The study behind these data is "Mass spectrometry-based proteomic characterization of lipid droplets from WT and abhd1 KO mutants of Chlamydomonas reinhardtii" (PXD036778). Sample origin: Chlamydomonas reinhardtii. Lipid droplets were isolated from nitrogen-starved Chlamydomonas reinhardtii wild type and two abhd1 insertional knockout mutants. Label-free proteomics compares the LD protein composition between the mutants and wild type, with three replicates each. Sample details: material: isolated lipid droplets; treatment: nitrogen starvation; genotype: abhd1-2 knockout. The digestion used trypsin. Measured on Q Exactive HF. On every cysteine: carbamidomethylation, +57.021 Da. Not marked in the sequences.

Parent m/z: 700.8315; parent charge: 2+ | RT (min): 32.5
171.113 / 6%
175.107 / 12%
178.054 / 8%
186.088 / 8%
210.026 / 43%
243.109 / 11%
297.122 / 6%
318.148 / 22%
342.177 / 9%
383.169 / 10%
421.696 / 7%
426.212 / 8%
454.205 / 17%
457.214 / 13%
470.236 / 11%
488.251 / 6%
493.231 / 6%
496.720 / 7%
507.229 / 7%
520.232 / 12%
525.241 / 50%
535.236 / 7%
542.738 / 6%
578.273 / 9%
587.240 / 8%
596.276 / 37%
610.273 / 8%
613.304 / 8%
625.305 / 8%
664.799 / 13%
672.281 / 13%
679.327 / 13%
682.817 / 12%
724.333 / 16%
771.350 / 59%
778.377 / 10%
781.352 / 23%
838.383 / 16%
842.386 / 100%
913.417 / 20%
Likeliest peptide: VAM[Oxidation]PGGGGGAAAQGGAGV
Posterior probability: 90%
Mods: oxidation on M3; Molecular formula: C56H93N19O21S; Theoretical neutral mass: 1399.6514 Da; Precursor error: -2.1 ppm; Share of listed intensity explained: 43%; Protein match: VASt domain-containing protein (CHLRE_16g655600v5, A0A2K3CT59); Position in protein: 472-489; Protein's organism: Chlamydomonas reinhardtii; Neutral mass: 1399.648 Da; Order not fixed by the main ion series: V1-A2, P4-A10, Q13-A16, G17-V18
Fragment ions: b2+ (171.113) | y2+ (175.107) | internal GGA (186.088) | internal QGG (243.109) | b3+ (318.148) | internal AAAQ (342.177) | internal PGGGGG (383.169) | b5-H2O+ (454.205) | y6+ (488.251) | y8-NH3+ (613.304) | b10+ (771.350) | b11+ (842.386) | b12+ (913.417)